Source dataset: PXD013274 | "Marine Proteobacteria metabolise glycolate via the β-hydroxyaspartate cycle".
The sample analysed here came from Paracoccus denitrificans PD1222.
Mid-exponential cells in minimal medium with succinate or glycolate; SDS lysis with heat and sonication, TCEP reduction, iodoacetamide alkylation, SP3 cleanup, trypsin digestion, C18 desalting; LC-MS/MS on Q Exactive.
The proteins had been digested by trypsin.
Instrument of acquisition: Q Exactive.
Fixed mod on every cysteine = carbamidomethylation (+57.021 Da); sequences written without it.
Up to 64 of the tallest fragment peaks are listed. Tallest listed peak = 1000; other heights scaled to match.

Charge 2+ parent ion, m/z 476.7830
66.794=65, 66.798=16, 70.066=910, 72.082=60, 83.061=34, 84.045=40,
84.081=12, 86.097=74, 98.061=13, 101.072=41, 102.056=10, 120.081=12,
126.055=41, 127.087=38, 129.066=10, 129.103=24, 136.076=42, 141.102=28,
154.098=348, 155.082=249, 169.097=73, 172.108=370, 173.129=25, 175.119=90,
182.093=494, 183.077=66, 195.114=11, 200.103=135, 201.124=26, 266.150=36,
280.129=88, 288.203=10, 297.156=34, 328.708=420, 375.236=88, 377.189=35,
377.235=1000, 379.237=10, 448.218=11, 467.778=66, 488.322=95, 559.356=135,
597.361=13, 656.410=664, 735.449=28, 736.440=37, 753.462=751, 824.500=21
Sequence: QAPPALSLR - 99%
Modifications: none; Formula: C42H73N13O12; Monoisotopic mass: 951.5502 Da; Precursor error: +1.3 ppm; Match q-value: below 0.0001; From protein: NAD-dependent epimerase/dehydratase (Pden_3553, A1B7X9); Residues: 153-161; Organism: Paracoccus denitrificans; Neutral mass: 951.551 Da; Order taken from the database: none
Explained peaks: 175.119 -> y1, 288.203 -> y2, 375.236 -> y3, 488.322 -> y4, 559.356 -> y5, 656.410 -> y6, 328.708 -> y6^2, 753.462 -> y7, 377.235 -> y7^2, 824.500 -> y8, 200.103 -> b2, 297.156 -> b3, 735.449 -> y7-H2O, 736.440 -> y7-NH3, 182.093 -> b2-H2O, 183.077 -> b2-NH3, 280.129 -> b3-NH3, 448.218 -> b5-NH3, 101.072 -> a1, 172.108 -> a2, 467.778 -> prec-H2O^2, 141.102 -> AP-CO internal, 169.097 -> AP internal, 173.129 -> LS-CO internal, 195.114 -> PP internal, 201.124 -> LS internal, 266.150 -> APP internal, 379.237 -> PPAL internal, 70.066 -> Imm-P, 84.045 -> Imm-Q-NH3, 86.097 -> Imm-L/I